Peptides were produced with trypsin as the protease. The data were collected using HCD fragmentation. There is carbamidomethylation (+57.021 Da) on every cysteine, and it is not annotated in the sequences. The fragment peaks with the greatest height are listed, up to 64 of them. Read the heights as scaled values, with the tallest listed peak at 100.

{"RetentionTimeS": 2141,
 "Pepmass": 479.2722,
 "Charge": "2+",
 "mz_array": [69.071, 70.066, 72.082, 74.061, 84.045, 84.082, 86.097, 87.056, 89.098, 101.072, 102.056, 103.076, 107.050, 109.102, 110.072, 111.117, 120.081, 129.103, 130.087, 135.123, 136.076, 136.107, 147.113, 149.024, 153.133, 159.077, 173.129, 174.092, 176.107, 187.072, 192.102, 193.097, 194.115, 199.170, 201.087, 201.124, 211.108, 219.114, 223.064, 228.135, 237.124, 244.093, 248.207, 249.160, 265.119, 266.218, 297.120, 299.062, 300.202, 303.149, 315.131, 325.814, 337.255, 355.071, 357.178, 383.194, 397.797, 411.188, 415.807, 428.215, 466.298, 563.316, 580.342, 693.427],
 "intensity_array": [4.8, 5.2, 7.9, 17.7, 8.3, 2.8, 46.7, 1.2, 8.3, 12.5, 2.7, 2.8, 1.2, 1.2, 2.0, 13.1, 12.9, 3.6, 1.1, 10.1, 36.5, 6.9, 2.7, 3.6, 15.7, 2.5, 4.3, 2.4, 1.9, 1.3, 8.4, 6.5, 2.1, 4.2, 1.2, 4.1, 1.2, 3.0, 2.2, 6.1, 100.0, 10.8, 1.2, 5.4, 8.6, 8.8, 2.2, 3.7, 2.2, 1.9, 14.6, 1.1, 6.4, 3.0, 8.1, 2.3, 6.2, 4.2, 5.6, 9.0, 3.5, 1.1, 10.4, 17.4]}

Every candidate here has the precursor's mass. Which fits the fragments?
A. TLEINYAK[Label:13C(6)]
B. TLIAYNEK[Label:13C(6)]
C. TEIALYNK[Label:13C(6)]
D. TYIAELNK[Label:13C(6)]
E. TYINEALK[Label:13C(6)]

Option: E; peptide: TYINEALK[Label:13C(6)]. The b and y ion matches total 1 for A, 1 for B, 1 for C, 4 for D and 7 for E.

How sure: secure
Peak labels: 237.124 a2+, 86.097 immonium L/I, 136.076 immonium Y, 74.061 a1+, 693.427 y6+, 153.133 y1+, 315.131 internal-NEA, 244.093 internal-NE, 580.342 y5+, 135.123 y1-H2O+, 428.215 internal-INEA, 266.218 y2+, 265.119 b2+, 84.045 immonium E-H2O, 357.178 internal-INE, 136.107 y1-NH3+, 337.255 y3+, 228.135 internal-IN, 466.298 y4+, 102.056 immonium E, 297.120 internal-NEA-H2O, 87.056 immonium N, 248.207 y2-H2O+, 201.087 internal-EA, 563.316 y5-NH3+